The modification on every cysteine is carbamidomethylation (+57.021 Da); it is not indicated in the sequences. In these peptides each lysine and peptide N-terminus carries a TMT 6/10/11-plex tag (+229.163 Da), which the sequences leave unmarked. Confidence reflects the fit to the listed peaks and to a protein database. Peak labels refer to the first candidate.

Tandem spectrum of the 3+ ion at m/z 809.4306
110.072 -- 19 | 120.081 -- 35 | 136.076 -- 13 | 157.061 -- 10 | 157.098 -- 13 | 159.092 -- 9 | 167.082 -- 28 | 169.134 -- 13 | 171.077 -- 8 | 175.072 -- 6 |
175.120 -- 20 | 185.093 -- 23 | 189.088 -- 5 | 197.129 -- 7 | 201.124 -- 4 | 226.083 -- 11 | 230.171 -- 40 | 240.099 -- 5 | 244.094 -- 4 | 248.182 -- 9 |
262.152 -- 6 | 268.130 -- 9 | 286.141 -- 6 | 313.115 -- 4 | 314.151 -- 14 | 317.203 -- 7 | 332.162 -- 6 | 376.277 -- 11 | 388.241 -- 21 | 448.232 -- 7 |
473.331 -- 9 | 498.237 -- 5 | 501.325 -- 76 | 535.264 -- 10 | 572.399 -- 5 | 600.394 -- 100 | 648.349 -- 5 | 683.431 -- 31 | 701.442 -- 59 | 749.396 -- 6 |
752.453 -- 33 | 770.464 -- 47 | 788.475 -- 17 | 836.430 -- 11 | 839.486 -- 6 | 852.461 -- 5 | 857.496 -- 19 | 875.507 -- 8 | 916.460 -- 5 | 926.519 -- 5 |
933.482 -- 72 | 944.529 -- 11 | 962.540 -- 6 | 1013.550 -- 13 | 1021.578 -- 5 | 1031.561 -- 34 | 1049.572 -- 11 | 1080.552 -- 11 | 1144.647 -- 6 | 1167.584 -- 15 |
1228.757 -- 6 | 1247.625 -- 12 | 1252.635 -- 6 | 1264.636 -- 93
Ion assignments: y(1) +R (175.120), y(2) +S (262.152), y(3) +W (448.232), y(4) +S (535.264), y(5) +L (648.349), y(6) +T (749.396), y(7) +S (836.430), y(8) +P (933.482), y(9) +F (1080.552), y(10) +S (1167.584), y(11) +P (1264.636), b(1) +S (317.203), b(2) +A (388.241), b(3) +L (501.325), b(4) +V (600.394), b(5) +T (701.442), b(6) +S (788.475), b(7) +S (875.507), b(8) +S (962.540), b(9) +S (1049.572), y(8)-NH3 (916.460), b(5)-H2O (683.431), b(6)-H2O (770.464), b(7)-H2O (857.496), b(8)-H2O (944.529), b(9)-H2O (1031.561), b(10)-H2O (1144.647), a(3) (473.331), a(4) (572.399), a(9) (1021.578), internal SS-H2O (157.061), internal PS-CO (157.098), internal PS-H2O (167.082), internal TS-H2O (171.077), internal SS (175.072), internal PS (185.093), internal TS (189.088), internal VT (201.124), internal PST-H2O (268.130), internal PST (286.141), internal PSF-H2O (314.151), internal PSF (332.162), Imm-F (120.081), Imm-W (159.092), whole tag (230.171)
Sequence: SALVTSSSSLPSFPSTLSWSR - high, 99%
Formula: C105[13C]4H173N26[15N]O35; Theoretical neutral mass: 2425.2692 Da; Precursor error: +0.3 ppm; Intensity explained: 84%; Bonds covered: 20 of 20; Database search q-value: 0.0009; Taxon: Homo sapiens

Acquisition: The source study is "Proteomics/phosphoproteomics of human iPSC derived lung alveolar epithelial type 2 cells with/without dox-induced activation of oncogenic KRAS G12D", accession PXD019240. Taxonomy: Homo sapiens. Conditions of this sample: strain: iPSC line with NKX2-1 GFP and SFTPC tdTomato reporters; material: iPSC-derived alveolar epithelial type 2 cells; genotype: doxycycline-inducible KRAS G12D in AAVS1; extract: whole proteome; tmt mix: doxycycline vs vehicle. Proteins were digested with trypsin. Instrument used: Q Exactive HF-X. The software merged each recognised isotope cluster into one peak at charge 1.